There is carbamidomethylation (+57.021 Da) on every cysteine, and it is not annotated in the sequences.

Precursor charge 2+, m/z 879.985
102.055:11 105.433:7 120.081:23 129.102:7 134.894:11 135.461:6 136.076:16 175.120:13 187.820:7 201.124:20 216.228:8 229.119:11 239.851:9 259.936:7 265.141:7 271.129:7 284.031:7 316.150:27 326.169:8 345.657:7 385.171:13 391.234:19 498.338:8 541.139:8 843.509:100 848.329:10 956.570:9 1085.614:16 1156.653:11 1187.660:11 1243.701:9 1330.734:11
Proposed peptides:
* LSDISSAELPFTPLLR (high, 99%)
Calculated mass: 1757.9564 Da
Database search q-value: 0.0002
From protein: Uncharacterized protein (Tb08.5H5.520, Q57UI9)
Location: 469-484
Measured neutral mass: 1757.955 Da
Order not fixed by the main ion series: L1-S2, E8-L9, P10-T12, P13-L15
Peak assignments: 102.06 imm E | 120.08 imm F | 175.12 y1 | 201.12 b2 | 229.12 internal-DI | 316.15 b3 | 498.34 y4 | 843.51 y7 | 1085.61 y9 | 1156.65 y10 | 1243.70 y11 | 1330.73 y12

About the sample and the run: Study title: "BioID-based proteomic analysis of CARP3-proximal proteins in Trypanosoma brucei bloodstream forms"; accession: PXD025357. Derived from Trypanosoma brucei. The digesting enzyme was trypsin. The data come from Q Exactive. The software merged each recognised isotope cluster into one peak at charge 1.